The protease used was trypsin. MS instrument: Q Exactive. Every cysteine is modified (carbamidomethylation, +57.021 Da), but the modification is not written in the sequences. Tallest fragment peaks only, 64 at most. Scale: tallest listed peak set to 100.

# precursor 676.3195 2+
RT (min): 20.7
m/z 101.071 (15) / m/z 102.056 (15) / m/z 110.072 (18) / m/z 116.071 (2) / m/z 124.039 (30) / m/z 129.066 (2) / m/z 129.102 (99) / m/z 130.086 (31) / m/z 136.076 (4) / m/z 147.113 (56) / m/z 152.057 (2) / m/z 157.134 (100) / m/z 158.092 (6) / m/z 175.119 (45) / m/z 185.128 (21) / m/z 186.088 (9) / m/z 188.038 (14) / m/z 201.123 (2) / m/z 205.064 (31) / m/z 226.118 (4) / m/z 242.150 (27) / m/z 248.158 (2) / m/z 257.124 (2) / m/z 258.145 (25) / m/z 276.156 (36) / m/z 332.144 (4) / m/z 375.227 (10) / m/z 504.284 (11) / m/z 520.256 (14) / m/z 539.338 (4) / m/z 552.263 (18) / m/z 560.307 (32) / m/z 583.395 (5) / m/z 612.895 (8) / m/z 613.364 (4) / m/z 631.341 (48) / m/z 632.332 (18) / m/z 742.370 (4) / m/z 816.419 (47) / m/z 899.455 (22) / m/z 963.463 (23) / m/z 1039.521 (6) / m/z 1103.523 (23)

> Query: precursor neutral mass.
1350.624 Da = 2 × (m/z − 1.00728).

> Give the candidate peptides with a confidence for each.
AIGM[+15.9949]M[+15.9949]GQAGQVEK
Confidence: 99%
Other contenders: none in contention

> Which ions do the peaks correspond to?
147.11 [y1], 276.16 [y2], 375.23 [y3], 560.31 [y5], 631.34 [y6], 816.42 [y8], 963.46 [y9], 185.13 [b2], 242.15 [b3], 129.10 [y1-H2O], 130.09 [y1-NH3], 258.15 [y2-H2O], 742.37 [y7-NH3], 899.46 [y9-CH4SO], 1103.52 [y11-CH4SO], 157.13 [a2], 129.07 [internal AG], 158.09 [internal GQ-CO], 186.09 [internal GQ], 205.06 [internal GM[+15.9949]], 257.12 [internal GQA], 101.07 [Q immonium], 102.06 [E immonium]

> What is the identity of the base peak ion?
m/z 157.134 is assigned as a2, that is, the first 2 residues (AI), charge 1+, minus CO.

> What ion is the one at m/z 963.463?
m/z 963.463 is assigned as y9, that is, the last 9 residues (MGQAGQVEK), charge 1+.